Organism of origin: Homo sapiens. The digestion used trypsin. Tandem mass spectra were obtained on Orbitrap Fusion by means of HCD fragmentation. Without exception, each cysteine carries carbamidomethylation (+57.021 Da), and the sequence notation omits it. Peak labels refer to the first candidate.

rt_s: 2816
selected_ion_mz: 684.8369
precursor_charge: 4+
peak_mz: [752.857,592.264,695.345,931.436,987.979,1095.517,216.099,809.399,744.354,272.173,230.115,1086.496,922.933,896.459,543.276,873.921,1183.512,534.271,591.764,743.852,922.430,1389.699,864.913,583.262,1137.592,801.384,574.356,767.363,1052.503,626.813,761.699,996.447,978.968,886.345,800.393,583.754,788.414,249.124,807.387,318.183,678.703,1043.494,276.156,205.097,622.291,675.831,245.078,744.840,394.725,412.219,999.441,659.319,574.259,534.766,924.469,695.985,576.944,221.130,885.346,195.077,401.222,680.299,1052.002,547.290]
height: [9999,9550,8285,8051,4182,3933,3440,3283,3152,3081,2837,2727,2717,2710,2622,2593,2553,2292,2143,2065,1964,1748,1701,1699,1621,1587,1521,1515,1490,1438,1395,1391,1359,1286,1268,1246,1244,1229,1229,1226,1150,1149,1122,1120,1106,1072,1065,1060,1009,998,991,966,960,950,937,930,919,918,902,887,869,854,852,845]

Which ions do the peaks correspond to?
276.156 -> y2, 574.356 -> y5, 1137.592 -> y9, 626.813 -> y10(2+), 695.345 -> y11(2+), 752.857 -> y12(2+), 809.399 -> y13(2+), 873.921 -> y14(2+), 931.436 -> y15(2+), 987.979 -> y16(2+), 1052.002 -> y17(2+), 1095.517 -> y18(2+), 318.183 -> b3, 547.290 -> b5, 743.852 -> y12-H2O(2+), 800.393 -> y13-H2O(2+), 864.913 -> y14-H2O(2+), 922.430 -> y15-H2O(2+), 978.968 -> y16-H2O(2+), 1043.494 -> y17-NH3(2+), 401.222 -> b4-H2O, 205.097 -> internal-GF, 216.099 -> internal-QS, 221.130 -> internal-FT-CO, 230.115 -> internal-TQ, 245.078 -> internal-DE, 249.124 -> internal-FT, 744.354 -> y12-H2O(2+) isotope, 922.933 -> y15-H2O(2+) isotope, 1052.503 -> y17(2+) isotope

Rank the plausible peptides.
LGFTQSQIDEIDHDYERDGLKEK
Reliability: 99%

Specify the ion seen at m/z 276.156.
m/z 276.156 is y2: the last 2 residues (EK), charge 1+.